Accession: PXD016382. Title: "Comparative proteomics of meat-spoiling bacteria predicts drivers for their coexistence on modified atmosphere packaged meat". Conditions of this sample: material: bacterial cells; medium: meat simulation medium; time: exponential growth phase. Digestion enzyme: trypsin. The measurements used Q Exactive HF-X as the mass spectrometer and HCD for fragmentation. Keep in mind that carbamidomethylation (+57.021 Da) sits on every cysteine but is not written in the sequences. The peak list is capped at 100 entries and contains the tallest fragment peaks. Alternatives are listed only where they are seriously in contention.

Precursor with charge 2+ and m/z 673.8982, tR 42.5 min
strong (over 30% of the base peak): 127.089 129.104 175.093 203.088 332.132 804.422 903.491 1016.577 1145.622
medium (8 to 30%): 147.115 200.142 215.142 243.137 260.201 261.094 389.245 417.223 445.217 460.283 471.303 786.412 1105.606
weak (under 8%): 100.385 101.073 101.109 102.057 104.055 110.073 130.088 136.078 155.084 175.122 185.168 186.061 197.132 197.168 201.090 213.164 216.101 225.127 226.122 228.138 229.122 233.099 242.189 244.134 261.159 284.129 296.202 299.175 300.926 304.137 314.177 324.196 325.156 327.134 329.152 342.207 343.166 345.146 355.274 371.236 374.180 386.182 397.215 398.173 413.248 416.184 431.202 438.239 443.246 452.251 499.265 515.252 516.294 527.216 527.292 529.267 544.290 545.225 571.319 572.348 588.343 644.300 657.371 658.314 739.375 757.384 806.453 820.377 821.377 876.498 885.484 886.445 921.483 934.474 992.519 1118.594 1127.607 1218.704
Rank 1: KIIADSFTPLNK
Confidence: good, 90%
Mods: none
Elemental formula: C62H103N15O18
Calculated monoisotopic mass: 1345.7606 Da
Precursor error: +15.8 ppm
Share of listed intensity explained: 11%
Cleavages seen: 8 of 11
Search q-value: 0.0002
Protein match: L-lactate dehydrogenase (ldhL, A0A2X0QLU9)
Protein positions: 306-317
Taxon: Brochothrix thermosphacta
Annotated peaks: a1+ = 101.109; y1-H2O+ = 129.104; y1-NH3+ = 130.088; y1+ = 147.115; b2+ = 242.189; y2-NH3+ = 244.134; y2+ = 261.159; b3+ = 355.274; y4+ = 471.303; y5+ = 572.348; y7+ = 806.453; b8+ = 876.498; y8+ = 921.483; y9+ = 992.519; y10+ = 1105.606